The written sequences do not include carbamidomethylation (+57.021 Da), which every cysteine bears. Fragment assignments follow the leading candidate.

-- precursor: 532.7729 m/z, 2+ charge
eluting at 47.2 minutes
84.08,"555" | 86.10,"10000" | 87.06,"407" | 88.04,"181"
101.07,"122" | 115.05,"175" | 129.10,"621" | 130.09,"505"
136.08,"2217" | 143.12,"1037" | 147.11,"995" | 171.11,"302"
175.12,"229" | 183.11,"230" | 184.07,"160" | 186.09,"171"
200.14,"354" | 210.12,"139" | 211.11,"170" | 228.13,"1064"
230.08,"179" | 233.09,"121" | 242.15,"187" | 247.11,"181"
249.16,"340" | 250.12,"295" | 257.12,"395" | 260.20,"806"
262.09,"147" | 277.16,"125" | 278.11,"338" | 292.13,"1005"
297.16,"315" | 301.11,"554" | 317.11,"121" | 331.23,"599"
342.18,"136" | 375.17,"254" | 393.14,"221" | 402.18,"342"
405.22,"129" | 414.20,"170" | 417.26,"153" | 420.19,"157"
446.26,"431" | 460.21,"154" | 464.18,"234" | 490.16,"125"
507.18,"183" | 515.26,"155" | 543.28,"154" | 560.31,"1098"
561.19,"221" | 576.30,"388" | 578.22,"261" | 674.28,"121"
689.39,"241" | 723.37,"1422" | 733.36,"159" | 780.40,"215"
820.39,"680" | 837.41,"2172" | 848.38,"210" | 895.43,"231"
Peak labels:
86.10  imm(L/I)
136.08  imm(Y)
837.41  y7+
723.37  y6+
560.31  y5+
228.13  b3+
143.12  internal GI-CO
147.11  y1+
260.20  y2+
820.39  y7-NH3+
129.10  y1-H2O+
331.23  y3+
84.08  imm(K-NH3)
301.11  internal NDA
130.09  y1-NH3+
446.26  y4+
87.06  a2+
200.14  a3+
278.11  internal NY
171.11  internal GI
250.12  internal NY-CO
464.18  internal YNDA
393.14  internal YND
507.18  internal NYND
88.04  imm(D)
230.08  internal ND
115.05  b2+
414.20  internal NDAL
543.28  y5-NH3+
210.12  b3-H2O+
342.18  b4+
Candidate: GGINYNDALK (confidence 99%)
Modified residues: none
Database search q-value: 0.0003
Organism: Segatella baroniae
Precursor neutral mass: 1063.531 Da
Order taken from the database: none

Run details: Species sampled: Segatella baroniae B14. Recorded for this sample: strain: B14; material: cells; medium: M2-B. Peptides were generated by digestion with trypsin. Spectra from Q Exactive HF, fragmentation method HCD.